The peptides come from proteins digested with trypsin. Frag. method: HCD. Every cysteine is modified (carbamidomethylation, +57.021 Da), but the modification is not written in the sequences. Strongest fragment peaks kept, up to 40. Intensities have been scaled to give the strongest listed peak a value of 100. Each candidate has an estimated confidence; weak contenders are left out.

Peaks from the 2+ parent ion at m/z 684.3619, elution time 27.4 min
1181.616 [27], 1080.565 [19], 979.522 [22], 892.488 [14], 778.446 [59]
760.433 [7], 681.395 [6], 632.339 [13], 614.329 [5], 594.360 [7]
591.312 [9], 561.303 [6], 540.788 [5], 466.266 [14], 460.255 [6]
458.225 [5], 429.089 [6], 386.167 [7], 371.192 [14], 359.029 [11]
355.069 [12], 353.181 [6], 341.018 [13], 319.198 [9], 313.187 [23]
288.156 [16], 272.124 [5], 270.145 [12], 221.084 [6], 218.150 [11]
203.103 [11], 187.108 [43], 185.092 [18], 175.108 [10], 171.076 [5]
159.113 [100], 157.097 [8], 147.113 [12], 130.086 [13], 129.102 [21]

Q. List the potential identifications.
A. SVTTSNPSKFTAK
Probability correct: 99%

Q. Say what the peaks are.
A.
y1-H2O	129.102
y1-NH3	130.086
y1	147.113
internal PS-CO	157.097
a2	159.113
internal TT-CO	175.108
internal PS	185.092
b2	187.108
internal TT	203.103
y2	218.150
b3-H2O	270.145
b3	288.156
internal PSK	313.187
y3	319.198
b4-H2O	371.192
internal SNPS	386.167
b5-H2O	458.225
internal PSKF	460.255
y4	466.266
y10++	540.788
internal PSKFT	561.303
y11++	591.312
y5	594.360
y12-NH3++	632.339
y6	681.395
y7-H2O	760.433
y7	778.446
y8	892.488
y9	979.522
y10	1080.565
y11	1181.616

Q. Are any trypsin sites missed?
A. 1, after K9.

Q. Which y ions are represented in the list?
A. y1, y2, y3, y4, y5, y6, y7, y8, y9, y10 and y11.

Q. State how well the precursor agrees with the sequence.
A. Error in ppm: 0.0 (calculated m/z 684.3619).